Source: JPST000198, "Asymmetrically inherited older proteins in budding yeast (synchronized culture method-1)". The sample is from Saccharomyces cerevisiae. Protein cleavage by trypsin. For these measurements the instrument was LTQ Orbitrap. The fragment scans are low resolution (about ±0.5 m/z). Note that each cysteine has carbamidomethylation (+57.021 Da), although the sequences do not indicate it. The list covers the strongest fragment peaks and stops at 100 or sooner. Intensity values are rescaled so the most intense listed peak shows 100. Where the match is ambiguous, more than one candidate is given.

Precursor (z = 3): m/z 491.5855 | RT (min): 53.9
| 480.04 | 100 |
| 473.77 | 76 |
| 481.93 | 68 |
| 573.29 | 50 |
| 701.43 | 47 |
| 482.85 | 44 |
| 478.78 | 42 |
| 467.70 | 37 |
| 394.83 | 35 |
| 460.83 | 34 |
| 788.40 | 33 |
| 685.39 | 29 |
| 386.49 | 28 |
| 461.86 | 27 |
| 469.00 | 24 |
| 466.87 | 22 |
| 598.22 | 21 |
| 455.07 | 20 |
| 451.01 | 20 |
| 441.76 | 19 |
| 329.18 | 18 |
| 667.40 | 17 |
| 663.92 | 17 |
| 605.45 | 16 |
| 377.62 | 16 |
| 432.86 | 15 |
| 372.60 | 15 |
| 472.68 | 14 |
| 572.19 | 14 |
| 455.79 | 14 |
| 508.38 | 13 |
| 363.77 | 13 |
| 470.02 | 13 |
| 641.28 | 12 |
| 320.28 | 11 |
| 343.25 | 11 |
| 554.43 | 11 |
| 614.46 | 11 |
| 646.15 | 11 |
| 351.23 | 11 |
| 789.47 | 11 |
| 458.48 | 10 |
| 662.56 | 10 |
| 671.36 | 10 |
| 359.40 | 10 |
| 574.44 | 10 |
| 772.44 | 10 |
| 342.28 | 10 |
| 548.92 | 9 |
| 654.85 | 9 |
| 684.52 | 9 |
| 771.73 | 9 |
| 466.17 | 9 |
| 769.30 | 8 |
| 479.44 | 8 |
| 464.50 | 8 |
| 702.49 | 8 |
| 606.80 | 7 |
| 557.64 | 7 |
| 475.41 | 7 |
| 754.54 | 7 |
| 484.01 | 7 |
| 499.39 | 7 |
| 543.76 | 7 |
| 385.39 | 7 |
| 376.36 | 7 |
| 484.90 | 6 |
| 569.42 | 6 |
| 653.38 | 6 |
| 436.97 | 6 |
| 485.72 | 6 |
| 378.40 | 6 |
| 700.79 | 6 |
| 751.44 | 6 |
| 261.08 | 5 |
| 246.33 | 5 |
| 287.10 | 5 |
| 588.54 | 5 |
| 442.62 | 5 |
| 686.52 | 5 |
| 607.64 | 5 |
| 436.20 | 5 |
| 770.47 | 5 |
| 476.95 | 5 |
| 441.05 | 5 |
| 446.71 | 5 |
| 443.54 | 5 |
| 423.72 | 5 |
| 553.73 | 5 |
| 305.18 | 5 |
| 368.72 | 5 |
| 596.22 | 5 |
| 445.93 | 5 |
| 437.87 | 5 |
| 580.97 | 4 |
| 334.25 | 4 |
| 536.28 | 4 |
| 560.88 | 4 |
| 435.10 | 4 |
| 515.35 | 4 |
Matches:
1) MEHSSLSQDVLVK - almost certain, 99%
Elemental formula: C62H105N17O22S; Theoretical neutral mass: 1471.7341 Da; Precursor error: +0.4 ppm; Explained intensity: 26%; Residues whose order the peaks leave open: H3-S5
Ions assigned: 573.29 y5; 701.43 y6; 394.83 y7++; 788.40 y7; 685.39 b6; 451.01 b8++ or y8++; 663.92 b12++; 572.19 b5; 508.38 b9++; 343.25 b6++; 614.46 b11++; 351.23 y6++; 789.47 y7 13C; 458.48 y4; 671.36 y12++; 359.40 y3; 574.44 y5 13C; 772.44 b7; 702.49 y6 13C; 261.08 b2; 686.52 b6 13C